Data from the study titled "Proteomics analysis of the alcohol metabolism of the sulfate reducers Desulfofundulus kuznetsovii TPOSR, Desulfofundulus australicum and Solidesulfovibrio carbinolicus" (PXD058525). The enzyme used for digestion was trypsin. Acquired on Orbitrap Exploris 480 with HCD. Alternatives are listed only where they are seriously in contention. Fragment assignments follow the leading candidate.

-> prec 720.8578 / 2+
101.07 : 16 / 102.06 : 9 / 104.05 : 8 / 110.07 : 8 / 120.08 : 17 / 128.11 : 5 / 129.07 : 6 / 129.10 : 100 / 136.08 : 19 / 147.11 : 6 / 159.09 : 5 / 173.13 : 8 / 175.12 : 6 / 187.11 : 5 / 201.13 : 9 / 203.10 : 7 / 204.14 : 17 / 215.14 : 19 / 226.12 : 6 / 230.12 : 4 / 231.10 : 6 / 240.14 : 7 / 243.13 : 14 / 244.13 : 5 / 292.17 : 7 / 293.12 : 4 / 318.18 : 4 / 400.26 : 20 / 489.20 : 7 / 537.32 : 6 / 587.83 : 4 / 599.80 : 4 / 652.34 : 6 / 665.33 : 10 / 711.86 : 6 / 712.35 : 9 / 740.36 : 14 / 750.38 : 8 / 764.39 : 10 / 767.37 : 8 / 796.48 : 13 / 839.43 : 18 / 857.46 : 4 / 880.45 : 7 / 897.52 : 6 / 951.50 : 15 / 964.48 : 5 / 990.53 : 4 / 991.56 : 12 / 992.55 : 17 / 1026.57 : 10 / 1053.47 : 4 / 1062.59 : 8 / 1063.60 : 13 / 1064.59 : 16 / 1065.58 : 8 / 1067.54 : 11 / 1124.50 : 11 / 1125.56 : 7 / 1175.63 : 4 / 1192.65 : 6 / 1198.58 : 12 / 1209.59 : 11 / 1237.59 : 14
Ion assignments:
m/z 215.14: a2
m/z 839.43: y9
m/z 204.14: y2
m/z 740.36: y8
m/z 1237.59: b12
m/z 243.13: b2
m/z 1198.58: y12
m/z 1067.54: y11
m/z 1124.50: b11
m/z 1209.59: a12
m/z 665.33: y7-H2O
m/z 102.06: a1
m/z 712.35: prec-NH3(2+)
m/z 104.05: immonium M
m/z 489.20: b4
m/z 711.86: prec-H2O(2+)
m/z 187.11: y2-NH3
m/z 599.80: y12(2+)
Best hit: ELMDIVGGSEALKG, carrying a sodium ion in place of a proton (+21.982 Da) at an undetermined site
Probability: 0.90
Lower-ranked matches: none found